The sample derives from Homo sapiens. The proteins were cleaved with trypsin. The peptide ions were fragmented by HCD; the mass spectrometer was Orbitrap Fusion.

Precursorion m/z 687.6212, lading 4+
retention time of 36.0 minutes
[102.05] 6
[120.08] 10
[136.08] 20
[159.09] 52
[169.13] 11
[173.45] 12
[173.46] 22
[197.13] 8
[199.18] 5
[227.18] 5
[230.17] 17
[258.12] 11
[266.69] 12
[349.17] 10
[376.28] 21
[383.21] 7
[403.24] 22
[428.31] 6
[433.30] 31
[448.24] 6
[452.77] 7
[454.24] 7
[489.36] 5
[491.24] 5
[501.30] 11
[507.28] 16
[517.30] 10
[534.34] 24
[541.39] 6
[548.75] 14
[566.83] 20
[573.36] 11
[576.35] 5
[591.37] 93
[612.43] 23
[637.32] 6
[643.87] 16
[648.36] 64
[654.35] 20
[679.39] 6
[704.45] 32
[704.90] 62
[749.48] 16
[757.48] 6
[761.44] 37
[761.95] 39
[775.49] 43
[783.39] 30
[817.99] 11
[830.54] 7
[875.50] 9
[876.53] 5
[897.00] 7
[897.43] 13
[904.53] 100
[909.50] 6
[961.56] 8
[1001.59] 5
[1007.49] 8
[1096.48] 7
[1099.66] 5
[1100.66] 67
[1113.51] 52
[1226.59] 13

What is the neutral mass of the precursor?
Applying (m/z − 1.00728) × 4 yields 2746.456 Da.

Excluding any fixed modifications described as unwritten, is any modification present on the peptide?
Yes, the peptide is modified: a TMT 6/10/11-plex tag on the N-terminus and a TMT 6/10/11-plex tag on K19.

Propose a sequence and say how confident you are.
(+229.16)-NYFENTDILIYVIDSADRK(+229.16)
How sure: very strong
Other contenders: none close

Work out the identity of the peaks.
102.05 = Imm-E, 120.08 = Imm-F, 136.08 = Imm-Y, 230.17 = tag ion, 266.69 = y2²⁺, 376.28 = y1, 403.24 = y5²⁺, 507.28 = b2, 517.30 = y7²⁺, 566.83 = y8²⁺, 637.32 = b3-NH3, 648.36 = y9²⁺, 654.35 = b3, 704.90 = y10²⁺, 761.44 = y11²⁺, 761.95 = y11²⁺ M+1, 783.39 = b4, 817.99 = y12²⁺, 875.50 = y13²⁺, 897.43 = b5, 1096.48 = b7-NH3, 1113.51 = b7, 1226.59 = b8